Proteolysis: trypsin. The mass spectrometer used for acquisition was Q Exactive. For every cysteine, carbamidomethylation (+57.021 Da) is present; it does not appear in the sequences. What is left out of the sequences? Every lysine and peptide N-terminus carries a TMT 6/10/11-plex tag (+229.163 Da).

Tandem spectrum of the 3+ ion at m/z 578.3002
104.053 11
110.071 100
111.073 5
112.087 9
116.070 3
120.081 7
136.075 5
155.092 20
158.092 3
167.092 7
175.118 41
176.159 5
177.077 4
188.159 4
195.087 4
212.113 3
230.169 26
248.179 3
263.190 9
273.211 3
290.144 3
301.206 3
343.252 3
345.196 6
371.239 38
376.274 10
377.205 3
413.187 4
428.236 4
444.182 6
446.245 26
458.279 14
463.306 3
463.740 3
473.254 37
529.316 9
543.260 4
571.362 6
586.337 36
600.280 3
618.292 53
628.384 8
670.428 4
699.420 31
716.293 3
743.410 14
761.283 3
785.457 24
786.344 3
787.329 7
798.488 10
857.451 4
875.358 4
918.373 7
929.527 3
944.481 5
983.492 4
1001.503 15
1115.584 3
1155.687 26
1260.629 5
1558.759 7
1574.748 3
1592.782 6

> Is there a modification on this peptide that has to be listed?
No, none to report.

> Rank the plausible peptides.
- AGDLLVMADGDRDR - secure, 99%

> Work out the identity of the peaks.
175.118: y1 | 290.144: y2 | 446.245: y3 | 618.292: y5 | 1260.629: y11 | 301.206: b1 | 473.254: b3 | 586.337: b4 | 699.420: b5 | 798.488: b6 | 929.527: b7 | 1115.584: b9 | 1558.759: b13 | 158.092: y1-NH3 | 428.236: y3-H2O | 543.260: y4-H2O | 600.280: y5-H2O | 716.293: y6-NH3 | 786.344: y7-H2O | 787.329: y7-NH3 | 918.373: y8-NH3 | 273.211: a1 | 444.182: int. DGDR | 104.053: M immonium | 112.087: R-NH3 immonium | 230.169: whole tag